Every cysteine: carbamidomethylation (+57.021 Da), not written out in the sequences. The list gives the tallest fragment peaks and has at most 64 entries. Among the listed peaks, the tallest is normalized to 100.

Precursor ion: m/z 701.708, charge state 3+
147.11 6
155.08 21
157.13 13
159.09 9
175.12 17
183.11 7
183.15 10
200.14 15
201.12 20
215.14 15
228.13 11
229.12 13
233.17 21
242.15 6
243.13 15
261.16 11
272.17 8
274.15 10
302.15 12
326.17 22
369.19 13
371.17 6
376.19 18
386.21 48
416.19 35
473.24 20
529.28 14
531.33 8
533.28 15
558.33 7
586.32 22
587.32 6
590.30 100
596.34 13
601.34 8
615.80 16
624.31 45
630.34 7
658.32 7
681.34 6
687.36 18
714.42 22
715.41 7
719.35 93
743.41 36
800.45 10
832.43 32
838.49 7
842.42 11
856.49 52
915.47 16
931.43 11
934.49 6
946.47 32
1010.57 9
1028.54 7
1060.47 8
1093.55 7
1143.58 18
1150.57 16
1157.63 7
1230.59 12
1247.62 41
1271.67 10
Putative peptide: AAKPLDFLPGFNLEGFPNR
Estimated probability: 0.99
Chemical formula: C99H147N25O26 | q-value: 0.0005 | Measured neutral mass: 2102.102 Da | Residues whose order the peaks leave open: A1-D6, P17-N18
Peak identities:
y5 590.30
y6 719.35
b8 856.49
y3 386.21
y11^2 624.31
y11 1247.62
b7 743.41
int PGFN 416.19
y7 832.43
y8 946.47
int PLD 326.17
int PLDFL 586.32
int PG 155.08
int FL-CO 233.17
int LD-CO 201.12
int PLDF 473.24
int LDF 376.19
y1 175.12
y10 1150.57
y11-NH3^2 615.80
int AK 200.14
int LE 243.13
y4 533.28
int LE-CO 215.14
int PGFNL 529.28
y3-NH3 369.19
int LD 229.12
b6 596.34
y11-NH3 1230.59
int PGF 302.15
int NL 228.13
int FL 261.16
b12 1271.67
b10 1010.57
b11 1157.63
int PGFNLE 658.32
y9 1093.55
b8-H2O 838.49
a7 715.41

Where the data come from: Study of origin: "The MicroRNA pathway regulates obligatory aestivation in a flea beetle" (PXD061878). Sampled organism(s): Psylliodes chrysocephalus. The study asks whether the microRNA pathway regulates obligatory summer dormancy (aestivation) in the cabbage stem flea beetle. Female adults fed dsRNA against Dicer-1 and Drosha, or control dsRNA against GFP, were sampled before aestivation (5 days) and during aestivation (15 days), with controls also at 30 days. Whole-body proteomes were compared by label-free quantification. The sample: material: whole body, adult females (pool of 4). The protease here was trypsin. The mass spectrometer used was Q Exactive, with HCD as the fragmentation method.